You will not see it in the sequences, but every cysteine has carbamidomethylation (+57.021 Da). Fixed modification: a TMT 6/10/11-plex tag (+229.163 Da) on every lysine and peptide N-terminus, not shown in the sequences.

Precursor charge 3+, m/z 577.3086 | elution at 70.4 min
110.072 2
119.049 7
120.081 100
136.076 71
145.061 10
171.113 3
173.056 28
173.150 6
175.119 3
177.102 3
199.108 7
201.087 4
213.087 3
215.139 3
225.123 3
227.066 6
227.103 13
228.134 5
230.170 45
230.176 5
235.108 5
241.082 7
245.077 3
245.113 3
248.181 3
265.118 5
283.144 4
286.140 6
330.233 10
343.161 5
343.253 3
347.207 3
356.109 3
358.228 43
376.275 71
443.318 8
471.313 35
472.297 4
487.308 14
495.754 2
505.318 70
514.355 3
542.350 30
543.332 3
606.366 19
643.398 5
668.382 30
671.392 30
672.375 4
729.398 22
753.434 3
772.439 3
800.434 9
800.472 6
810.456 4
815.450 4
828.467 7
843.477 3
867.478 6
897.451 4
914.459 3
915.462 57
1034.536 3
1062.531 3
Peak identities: Imm-F at 120.081; Imm-Y at 136.076; internal AE at 201.087; internal ED-18 at 227.066; tag ion at 230.170; internal ED at 245.077; a1 at 330.233; b1 at 358.228; y1 at 376.275; a2 at 443.318; b2 at 471.313; y2-18 at 487.308; y2 at 505.318; a3 at 514.355; b3 at 542.350; a4 at 643.398; y3 at 668.382; b4 at 671.392; a5 at 772.439; b5 at 800.434; y4 at 815.450; b6-18 at 897.451; b6 at 915.462; a7 at 1034.536; b7 at 1062.531
Ranking:
- QIAEEDFYEK [very high]
Chemical formula: C73[13C]8H122N14[15N]2O25
Share of listed intensity explained: 74%
Bond coverage: 9 of 9
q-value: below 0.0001
Protein's organism: Homo sapiens
Precursor neutral mass: 1728.904 Da
Residues whose order the peaks leave open: none

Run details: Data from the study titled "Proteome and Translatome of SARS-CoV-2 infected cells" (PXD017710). Sample organism: Homo sapiens. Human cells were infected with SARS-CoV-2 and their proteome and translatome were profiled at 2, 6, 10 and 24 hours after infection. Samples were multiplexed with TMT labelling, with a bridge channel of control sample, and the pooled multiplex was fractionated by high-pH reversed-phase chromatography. Conditions of this sample: run type: fraction series; material: cells; fraction: 2. The protein sample was treated with trypsin for digestion. Acquired on Q Exactive HF with HCD.